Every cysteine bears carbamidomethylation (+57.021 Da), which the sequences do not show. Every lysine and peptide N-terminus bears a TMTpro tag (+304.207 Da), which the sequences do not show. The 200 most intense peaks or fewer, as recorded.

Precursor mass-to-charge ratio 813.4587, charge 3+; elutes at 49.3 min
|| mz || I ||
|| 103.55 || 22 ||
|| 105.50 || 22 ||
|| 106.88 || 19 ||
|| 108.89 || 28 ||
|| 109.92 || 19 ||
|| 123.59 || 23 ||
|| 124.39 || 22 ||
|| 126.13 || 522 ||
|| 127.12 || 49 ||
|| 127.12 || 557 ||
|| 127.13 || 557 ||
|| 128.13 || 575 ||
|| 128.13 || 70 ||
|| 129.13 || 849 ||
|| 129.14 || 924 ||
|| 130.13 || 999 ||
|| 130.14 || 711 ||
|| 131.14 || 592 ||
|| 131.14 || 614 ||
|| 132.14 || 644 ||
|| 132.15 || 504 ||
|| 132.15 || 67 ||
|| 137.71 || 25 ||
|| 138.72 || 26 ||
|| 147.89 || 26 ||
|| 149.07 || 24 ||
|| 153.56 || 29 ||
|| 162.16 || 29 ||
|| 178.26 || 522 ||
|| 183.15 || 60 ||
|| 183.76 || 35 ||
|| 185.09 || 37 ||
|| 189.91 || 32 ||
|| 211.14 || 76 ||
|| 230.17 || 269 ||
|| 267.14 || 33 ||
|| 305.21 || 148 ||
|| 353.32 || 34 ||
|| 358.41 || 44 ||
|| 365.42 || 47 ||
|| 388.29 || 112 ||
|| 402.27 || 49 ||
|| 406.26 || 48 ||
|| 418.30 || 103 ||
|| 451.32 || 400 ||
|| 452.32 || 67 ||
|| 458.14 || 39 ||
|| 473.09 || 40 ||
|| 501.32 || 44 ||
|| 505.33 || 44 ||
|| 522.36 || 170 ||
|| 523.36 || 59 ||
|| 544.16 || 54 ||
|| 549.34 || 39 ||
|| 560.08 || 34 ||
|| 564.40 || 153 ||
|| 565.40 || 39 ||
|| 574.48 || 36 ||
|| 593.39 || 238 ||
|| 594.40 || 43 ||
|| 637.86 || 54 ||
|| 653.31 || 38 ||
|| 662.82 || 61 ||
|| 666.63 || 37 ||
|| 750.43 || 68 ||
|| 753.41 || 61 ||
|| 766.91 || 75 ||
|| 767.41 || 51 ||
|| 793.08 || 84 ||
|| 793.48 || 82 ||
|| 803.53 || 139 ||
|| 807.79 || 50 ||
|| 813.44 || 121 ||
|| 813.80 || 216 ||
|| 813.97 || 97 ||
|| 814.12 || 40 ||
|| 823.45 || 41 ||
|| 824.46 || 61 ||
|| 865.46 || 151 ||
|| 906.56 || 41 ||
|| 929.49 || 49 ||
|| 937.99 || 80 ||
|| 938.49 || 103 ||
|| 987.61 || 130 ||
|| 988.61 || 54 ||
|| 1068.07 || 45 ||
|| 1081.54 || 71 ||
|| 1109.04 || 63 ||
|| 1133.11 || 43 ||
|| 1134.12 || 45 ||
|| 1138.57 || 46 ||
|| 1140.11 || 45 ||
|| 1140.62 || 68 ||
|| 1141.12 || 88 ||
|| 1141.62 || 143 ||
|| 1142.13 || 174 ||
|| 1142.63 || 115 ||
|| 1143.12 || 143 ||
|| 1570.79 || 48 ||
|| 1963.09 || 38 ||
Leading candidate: TYKGSEEELNDIK - near certain
Modified residues: only the fixed ones; Share of listed intensity explained: 65%; Source protein: DnaJ homolog subfamily C member 9 (Dnajc9, Q91WN1); Protein positions: 119-131; Organism: Mus musculus; Stretches of unproven order: Y2-K3, G4-E6, N10-D11
Peaks accounted for: 130.13 [reporter] | 129.14 [reporter] | 129.13 [reporter] | 130.14 [reporter] | 132.14 [reporter] | 131.14 [reporter] | 131.14 [reporter] | 128.13 [reporter] | 127.13 [reporter] | 127.12 [reporter] | 126.13 [reporter] | 132.15 [reporter] | 451.32 [y1] | 564.40 [y2] | 305.21 [intact tag] | 938.49 [b11²⁺ M+1] | 793.48 [y4] | 937.99 [b11²⁺] | 766.91 [b8²⁺] | 128.13 [reporter] | 452.32 [y1 M+1] | 132.15 [reporter] | 637.86 [b6²⁺] | 767.41 [b8²⁺ M+1] | 807.79 [parent-NH3³⁺] | 127.12 [reporter] | 406.26 [b1] | 501.32 [b3²⁺] | 823.45 [b9²⁺] | 906.56 [y5] | 565.40 [y2 M+1]

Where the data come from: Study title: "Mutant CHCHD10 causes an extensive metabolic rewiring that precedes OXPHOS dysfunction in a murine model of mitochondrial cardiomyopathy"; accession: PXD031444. The sample was obtained from Mus musculus. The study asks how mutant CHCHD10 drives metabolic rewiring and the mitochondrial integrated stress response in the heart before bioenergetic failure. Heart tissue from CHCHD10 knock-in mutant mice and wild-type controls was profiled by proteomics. Proteolysis was carried out with trypsin. Measured on Orbitrap Fusion Lumos (HCD).